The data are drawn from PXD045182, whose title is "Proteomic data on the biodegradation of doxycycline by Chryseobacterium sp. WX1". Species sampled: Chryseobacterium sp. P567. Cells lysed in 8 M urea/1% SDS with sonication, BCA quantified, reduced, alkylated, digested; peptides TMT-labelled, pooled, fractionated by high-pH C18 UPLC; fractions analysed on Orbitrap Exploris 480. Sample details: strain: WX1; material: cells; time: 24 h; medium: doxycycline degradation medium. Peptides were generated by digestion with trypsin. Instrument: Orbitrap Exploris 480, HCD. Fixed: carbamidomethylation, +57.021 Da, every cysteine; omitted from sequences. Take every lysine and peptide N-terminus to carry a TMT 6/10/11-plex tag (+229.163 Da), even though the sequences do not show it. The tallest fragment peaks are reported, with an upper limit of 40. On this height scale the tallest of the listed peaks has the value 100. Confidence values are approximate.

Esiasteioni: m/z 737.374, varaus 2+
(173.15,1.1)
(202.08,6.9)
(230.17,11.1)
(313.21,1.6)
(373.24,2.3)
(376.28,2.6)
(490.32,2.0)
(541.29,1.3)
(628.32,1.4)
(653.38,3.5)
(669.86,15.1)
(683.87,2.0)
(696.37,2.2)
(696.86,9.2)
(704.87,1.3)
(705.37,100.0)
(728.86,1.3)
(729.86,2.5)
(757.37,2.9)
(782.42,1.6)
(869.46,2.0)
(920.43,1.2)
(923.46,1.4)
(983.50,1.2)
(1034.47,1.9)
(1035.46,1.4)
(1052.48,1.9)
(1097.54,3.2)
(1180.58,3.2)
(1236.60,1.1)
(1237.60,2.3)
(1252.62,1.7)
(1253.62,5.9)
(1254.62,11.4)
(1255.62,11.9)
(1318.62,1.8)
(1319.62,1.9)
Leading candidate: M[Oxidation]NNSEYNK (0.90)
Mods: oxidation on M1; Elemental formula: C56[13C]8H102N14[15N]2O21S; Observed mass: 1472.733 Da
Peak labels: y1 376.28; y2 490.32; y3 653.38; y4 782.42; y5 869.46; y6 983.50; y7 1097.54; b3-CH4SO 541.29; b4-CH4SO 628.32; b5-CH4SO 757.37; b6-CH4SO 920.43; b7-CH4SO 1034.47; precursor-CH4SO 2+ 705.37; precursor-NH3 2+ 728.86; whole tag 230.17